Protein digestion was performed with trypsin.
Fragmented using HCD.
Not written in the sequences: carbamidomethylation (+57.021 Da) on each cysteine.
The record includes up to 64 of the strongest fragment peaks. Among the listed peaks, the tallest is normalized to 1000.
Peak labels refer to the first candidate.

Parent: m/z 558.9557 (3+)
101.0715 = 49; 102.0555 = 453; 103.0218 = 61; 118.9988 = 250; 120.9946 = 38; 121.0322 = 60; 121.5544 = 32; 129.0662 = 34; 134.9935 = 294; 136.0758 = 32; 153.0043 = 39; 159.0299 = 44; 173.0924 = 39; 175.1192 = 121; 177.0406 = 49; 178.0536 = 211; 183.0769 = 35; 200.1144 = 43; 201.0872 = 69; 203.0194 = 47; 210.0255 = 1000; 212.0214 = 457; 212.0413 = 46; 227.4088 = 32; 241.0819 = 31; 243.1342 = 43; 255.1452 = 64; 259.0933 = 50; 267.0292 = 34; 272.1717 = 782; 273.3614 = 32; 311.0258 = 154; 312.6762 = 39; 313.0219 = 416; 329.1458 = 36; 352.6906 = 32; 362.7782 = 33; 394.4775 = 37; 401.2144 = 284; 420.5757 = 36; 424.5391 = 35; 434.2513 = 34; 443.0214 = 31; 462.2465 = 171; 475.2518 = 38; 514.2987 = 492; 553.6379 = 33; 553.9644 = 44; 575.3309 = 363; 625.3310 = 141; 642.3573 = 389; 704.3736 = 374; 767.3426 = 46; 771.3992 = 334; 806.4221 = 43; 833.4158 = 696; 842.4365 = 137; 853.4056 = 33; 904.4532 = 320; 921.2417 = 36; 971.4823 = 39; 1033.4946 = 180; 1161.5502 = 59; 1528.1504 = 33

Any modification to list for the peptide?
Yes, this peptide carries carbamylation on the N-terminus.

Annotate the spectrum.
{"immonium Q": 101.0715, "immonium E": 102.0555, "immonium Y": 136.0758, "int. EA-CO": 173.0924, "y1": 175.1192, "int. EA-H2O": 183.0769, "b1": 200.1144, "int. EA": 201.0872, "int. EE-H2O": 241.0819, "int. LE": 243.1342, "y2-NH3": 255.1452, "int. EE": 259.0933, "y2": 272.1717, "y5-H2O²⁺": 312.6762, "int. AEQ": 329.1458, "b5²⁺": 352.6906, "y3": 401.2144, "a3": 434.2513, "b3": 462.2465, "y4": 514.2987, "b4": 575.3309, "y5-NH3": 625.3310, "y5": 642.3573, "b5": 704.3736, "y6": 771.3992, "b6": 833.4158, "y7": 842.4365, "b7": 904.4532, "y8": 971.4823, "b8": 1033.4946, "b9": 1161.5502}

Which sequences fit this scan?
(carb)-RYVLEEAEQLEPR (prob. 0.99)

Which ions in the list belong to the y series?
y1, y2, y3, y4, y5, y6, y7 and y8.